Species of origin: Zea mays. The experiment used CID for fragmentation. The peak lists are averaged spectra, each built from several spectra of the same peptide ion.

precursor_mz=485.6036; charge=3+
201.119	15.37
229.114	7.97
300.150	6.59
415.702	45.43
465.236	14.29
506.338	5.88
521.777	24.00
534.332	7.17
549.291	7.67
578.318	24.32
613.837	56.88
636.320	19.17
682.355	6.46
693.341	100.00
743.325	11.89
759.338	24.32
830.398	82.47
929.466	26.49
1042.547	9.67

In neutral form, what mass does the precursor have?
(m/z − 1.00728) × 3 = 1453.789 Da.

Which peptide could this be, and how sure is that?
DLAILVHGSSSVTR
Estimated confidence: 0.99

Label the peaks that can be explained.
  549.291 y5
  636.320 y6
  693.341 y7
  830.398 y8
  415.702 y8++
  929.466 y9
  465.236 y9++
  1042.547 y10
  521.777 y10++
  578.318 y11++
  613.837 y12++
  229.114 b2
  300.150 b3
  201.119 a2

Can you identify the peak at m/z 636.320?
The peak at m/z 636.320 is assigned to y6, which represents the last 6 residues (SSSVTR), charge 1+.

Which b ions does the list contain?
b2 and b3.

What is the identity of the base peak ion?
m/z 693.341 is assigned as y7, that is, the last 7 residues (GSSSVTR), charge 1+.